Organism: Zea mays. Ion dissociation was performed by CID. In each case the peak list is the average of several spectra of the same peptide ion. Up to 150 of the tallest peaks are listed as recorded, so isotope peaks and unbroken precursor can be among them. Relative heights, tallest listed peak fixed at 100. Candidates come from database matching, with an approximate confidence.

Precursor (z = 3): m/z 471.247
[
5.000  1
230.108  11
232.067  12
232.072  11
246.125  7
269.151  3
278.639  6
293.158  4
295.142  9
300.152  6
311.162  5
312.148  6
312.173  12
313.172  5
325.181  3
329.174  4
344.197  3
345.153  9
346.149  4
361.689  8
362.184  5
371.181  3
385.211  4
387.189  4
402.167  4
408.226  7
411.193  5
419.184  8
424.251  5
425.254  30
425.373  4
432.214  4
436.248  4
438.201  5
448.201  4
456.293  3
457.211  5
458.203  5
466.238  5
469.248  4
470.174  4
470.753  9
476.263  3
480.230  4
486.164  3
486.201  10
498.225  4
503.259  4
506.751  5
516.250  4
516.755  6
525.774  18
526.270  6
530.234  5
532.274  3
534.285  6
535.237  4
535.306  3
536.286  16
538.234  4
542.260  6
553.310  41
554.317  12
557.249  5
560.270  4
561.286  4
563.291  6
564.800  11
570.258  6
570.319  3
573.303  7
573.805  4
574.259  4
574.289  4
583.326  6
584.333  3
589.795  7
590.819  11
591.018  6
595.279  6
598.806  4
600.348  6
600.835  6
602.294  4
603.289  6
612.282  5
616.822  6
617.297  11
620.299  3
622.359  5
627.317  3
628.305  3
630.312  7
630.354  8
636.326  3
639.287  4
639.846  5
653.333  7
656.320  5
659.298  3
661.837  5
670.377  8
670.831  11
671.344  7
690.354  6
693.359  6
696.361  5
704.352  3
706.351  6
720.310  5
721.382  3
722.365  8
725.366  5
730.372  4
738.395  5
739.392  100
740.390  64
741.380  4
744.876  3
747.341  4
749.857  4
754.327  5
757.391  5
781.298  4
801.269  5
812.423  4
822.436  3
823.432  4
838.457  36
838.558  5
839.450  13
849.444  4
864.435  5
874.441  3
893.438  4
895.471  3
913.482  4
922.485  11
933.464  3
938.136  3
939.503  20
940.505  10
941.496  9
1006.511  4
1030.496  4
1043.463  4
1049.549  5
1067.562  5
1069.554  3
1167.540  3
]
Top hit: AC(cam)LQTVWQLHR 99%
Molecular formula: C62H98N20O16S
Intensity explained: 50%
Fragment matches: 739.392 y5, 740.390 y5 M+1, 553.310 y4, 838.457 y6, 425.254 y3, 939.503 y7, 525.774 y8-NH3 2+, 536.286 y4-NH3, 839.450 y6 M+1, 312.173 y2, 554.317 y4 M+1, 590.819 y9 2+, 922.485 y7-NH3, 230.108 int. QT, 670.831 y10 2+, 232.072 b2, 940.505 y7 M+1, 941.496 y7 M+2, 345.153 b3, 295.142 y2-NH3, 722.365 y5-NH3, 361.689 y5-NH3 2+, 408.226 y3-NH3, 706.351 prec 2+, 534.285 y8 2+, 526.270 y8-NH3 2+ M+1, 313.172 y2 M+1, 661.837 y10-H2O 2+, 1067.562 y8, 362.184 y5-NH3 2+ M+1, 1049.549 y8-H2O, 311.162 int. QTV-H2O, 574.259 b5, 329.174 int. QTV, 535.306 y4-H2O